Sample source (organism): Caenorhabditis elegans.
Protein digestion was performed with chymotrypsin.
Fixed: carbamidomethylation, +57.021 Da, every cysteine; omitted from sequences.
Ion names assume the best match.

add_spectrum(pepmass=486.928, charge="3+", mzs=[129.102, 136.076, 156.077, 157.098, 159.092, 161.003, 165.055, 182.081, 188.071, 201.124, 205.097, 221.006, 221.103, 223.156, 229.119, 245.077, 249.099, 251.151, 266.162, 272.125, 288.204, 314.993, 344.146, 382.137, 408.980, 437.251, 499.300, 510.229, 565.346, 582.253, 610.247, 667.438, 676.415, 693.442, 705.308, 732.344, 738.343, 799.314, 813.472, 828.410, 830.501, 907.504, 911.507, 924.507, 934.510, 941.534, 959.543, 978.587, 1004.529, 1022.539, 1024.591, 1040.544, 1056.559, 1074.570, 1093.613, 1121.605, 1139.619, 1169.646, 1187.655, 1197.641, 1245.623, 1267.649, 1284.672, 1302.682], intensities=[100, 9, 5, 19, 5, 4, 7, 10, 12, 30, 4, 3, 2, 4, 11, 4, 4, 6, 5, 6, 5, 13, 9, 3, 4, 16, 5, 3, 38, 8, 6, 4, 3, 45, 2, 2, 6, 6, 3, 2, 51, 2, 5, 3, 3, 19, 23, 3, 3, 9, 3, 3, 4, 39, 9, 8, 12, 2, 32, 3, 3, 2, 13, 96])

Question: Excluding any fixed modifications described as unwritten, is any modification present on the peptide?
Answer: Nope.

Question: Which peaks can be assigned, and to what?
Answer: 129.102 is a2, 136.076 is imm Y, 157.098 is b2, 182.081 is y1, 201.124 is int(DL-CO), 229.119 is int(DL), 245.077 is int(DE), 266.162 is int(HK), 272.125 is b3, 344.146 is int(DLD), 382.137 is int(DEH), 437.251 is y3, 510.229 is int(DEHK), 565.346 is y4, 676.415 is y5-NH3, 693.442 is y5, 813.472 is y6-NH3, 830.501 is y6, 941.534 is y7-H2O, 959.543 is y7, 1056.559 is y8-H2O, 1074.570 is y8, 1169.646 is y9-H2O, 1187.655 is y9, 1284.672 is y10-H2O, 1302.682 is y10

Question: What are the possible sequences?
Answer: GVDLDEHKKRVY
Conf.: 99%

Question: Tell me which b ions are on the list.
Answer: b2 and b3.

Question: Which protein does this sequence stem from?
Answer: WD repeat-containing protein 55 (3E324, G5EEZ4), residues 56 to 67.

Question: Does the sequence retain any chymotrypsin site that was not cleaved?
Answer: Uncut after L4; total 1.